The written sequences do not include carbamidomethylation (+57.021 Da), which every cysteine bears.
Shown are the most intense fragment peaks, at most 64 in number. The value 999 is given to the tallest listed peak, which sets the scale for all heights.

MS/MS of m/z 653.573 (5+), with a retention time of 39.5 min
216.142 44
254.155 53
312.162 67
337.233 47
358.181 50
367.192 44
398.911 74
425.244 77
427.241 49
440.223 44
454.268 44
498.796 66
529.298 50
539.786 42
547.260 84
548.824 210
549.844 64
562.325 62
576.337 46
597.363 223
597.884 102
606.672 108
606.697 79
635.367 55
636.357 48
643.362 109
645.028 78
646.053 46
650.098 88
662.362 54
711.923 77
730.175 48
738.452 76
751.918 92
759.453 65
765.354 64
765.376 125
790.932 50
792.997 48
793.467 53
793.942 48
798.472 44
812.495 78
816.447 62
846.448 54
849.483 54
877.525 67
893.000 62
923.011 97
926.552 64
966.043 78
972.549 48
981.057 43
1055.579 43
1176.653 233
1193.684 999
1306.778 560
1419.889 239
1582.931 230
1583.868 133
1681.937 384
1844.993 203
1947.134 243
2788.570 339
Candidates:
* FISKPNEVHKHPPAVYLLPPAREQLNLR, probability 90%
Backbone bonds with an ion: 8 of 27
Annotation: 548.824 -> y9²⁺ | 1193.684 -> y10 +P | 1306.778 -> y11 +L | 1582.931 -> y13 +YL | 1947.134 -> y17 | 2788.570 -> y24 | 816.447 -> b7 | 1681.937 -> b15 | 1844.993 -> b16 +Y | 923.011 -> b16²⁺ | 1176.653 -> y10-NH3

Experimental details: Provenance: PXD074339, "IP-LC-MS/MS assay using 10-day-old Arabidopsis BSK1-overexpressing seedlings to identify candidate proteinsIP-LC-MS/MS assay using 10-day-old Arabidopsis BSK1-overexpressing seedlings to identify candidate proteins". Sample source (organism): Arabidopsis thaliana. Enzymatic digestion was performed using trypsin. Instrument: timsTOF Pro (fragmentation by CID).